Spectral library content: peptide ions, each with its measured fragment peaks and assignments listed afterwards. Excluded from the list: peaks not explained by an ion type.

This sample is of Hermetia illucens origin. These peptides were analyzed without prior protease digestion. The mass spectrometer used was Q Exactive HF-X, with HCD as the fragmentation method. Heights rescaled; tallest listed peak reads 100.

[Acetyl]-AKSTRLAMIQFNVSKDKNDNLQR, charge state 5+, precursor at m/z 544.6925
216.135	13	int. KS
242.150	13	b_2
262.119	18	int. FN
303.177	20	y_2
416.260	24	y_3
451.251	39	b_8++
501.746	13	y_8++
507.795	21	b_9++
530.303	30	y_4
563.308	11	b_10-NH3++
565.797	20	y_9++
571.821	34	b_10++
600.808	14	y_10-NH3++
609.317	100	y_10++
645.328	24	y_5
658.844	29	y_11++
693.869	12	b_12-NH3++
715.871	31	y_12++
759.373	21	y_6
789.407	31	y_13++
887.471	24	y_7
901.494	43	b_8
1002.502	19	y_8
1014.576	16	b_9
Estimated probability: 0.99

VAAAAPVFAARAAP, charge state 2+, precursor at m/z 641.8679
116.071	100	y_1
120.081	9	immonium F
143.118	11	a_2
169.097	7	y_2-H2O
171.113	20	b_2
214.119	15	int. AAA
240.134	4	y_3-H2O
242.150	25	b_3
268.166	8	int. APV
285.155	22	int. AAAA
285.192	8	a_4
313.187	21	b_4
339.203	8	int. AAPV
356.230	5	a_5
384.221	7	b_5
556.319	7	y_6
703.390	12	y_7
802.454	7	y_8
899.510	68	y_9
970.542	9	y_10
1041.583	5	y_11
Estimated probability: 0.99

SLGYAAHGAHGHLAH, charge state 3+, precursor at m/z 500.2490
110.072	48	immonium H
129.066	6	int. GA
136.076	18	immonium Y
156.077	52	y_1
173.129	100	a_2
193.098	10	int. GY-CO
195.088	4	int. HG
201.124	15	b_2
209.105	7	y_2-H2O
221.093	10	int. GY
227.115	15	y_2
258.145	6	b_3
292.130	8	int. GYA
340.201	3	y_3
468.732	8	y_9++
483.233	3	b_10++
504.250	3	y_10++
534.277	3	y_5
539.767	3	y_11++
649.815	7	y_13++
671.342	4	y_6
799.396	9	y_8
936.459	3	y_9
Estimated probability: 0.99